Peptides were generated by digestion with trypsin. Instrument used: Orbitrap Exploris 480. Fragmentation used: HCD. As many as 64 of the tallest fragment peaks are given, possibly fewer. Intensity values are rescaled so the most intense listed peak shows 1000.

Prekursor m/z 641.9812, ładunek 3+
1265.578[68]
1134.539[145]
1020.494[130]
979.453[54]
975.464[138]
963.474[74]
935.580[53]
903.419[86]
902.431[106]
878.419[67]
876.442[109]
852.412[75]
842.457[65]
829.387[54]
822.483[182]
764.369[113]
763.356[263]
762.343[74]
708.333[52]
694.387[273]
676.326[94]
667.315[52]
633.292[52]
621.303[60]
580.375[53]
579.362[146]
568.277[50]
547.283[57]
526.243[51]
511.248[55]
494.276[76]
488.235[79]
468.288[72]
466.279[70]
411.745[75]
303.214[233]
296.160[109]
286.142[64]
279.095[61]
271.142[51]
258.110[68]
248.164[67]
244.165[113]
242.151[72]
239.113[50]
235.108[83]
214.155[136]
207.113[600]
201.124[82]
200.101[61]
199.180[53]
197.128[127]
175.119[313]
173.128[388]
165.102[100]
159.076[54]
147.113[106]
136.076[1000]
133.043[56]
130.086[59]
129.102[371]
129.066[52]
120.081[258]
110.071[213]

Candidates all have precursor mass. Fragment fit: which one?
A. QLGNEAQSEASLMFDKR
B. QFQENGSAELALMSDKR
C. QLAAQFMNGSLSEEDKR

QLAAQFMNGSLSEEDKR (C).

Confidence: 0.99
Annotation: 120.081 -> immonium F | 175.119 -> y1 | 214.155 -> a2 | 242.151 -> b2 | 271.142 -> internal AAQ | 296.160 -> b3-NH3 | 303.214 -> y2 | 494.276 -> b5-H2O | 547.283 -> y4 | 633.292 -> y11²⁺ | 676.326 -> y5 | 762.343 -> y13-NH3²⁺ | 763.356 -> y6 | 876.442 -> y7 | 963.474 -> y8 | 1020.494 -> y9 | 1134.539 -> y10 | 1265.578 -> y11
Apparently also in the isolation window: AYDATTHFETTC[Carbamidomethyl]DDIKDIYKR/4 at m/z 641.55, with 235.108 -> b2 | 466.279 -> y3 | 579.362 -> y4 | 694.387 -> y5 | 822.483 -> y6